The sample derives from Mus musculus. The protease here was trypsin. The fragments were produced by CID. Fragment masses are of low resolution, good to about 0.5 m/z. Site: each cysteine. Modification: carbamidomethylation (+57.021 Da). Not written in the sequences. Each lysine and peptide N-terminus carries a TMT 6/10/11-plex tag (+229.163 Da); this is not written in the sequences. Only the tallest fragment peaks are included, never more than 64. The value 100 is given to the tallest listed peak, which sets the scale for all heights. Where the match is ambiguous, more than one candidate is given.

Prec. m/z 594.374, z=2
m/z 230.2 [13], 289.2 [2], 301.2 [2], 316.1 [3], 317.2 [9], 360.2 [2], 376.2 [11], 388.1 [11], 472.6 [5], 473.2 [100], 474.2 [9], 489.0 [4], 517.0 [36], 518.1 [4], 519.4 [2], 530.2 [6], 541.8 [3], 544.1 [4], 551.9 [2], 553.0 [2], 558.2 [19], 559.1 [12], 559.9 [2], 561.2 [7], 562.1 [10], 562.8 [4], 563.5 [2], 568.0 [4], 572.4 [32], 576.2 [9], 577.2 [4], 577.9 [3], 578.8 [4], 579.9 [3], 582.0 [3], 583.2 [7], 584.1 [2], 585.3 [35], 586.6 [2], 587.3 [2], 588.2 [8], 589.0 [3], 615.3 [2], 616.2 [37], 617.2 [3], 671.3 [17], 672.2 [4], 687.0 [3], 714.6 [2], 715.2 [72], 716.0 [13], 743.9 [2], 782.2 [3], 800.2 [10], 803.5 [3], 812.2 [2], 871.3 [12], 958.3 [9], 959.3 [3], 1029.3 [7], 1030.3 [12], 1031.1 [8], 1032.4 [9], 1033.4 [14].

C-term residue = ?
Lysine [K].

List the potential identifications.
SAEVVPK
Confidence: very high
Alternative assignments: n/a

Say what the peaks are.
y2 = 473.2, b5 = 715.2, b4 = 616.2, b3 = 517.0, precursor-H2O++ = 585.3, y3 = 572.4, y4 = 671.3, b5 13C = 716.0, y6 = 871.3, y1 = 376.2, b2 = 388.1, y5 = 800.2, y2 13C = 474.2, b1 = 317.2, a4 = 588.2, a3 = 489.0, y4 13C = 672.2, b3 13C = 518.1, b4 13C = 617.2, y5-H2O = 782.2

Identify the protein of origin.
Histone-lysine N-methyltransferase NSD3 (Nsd3, Q6P2L6), residues 590 to 596.

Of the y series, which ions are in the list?
y1, y2, y3, y4, y5 and y6.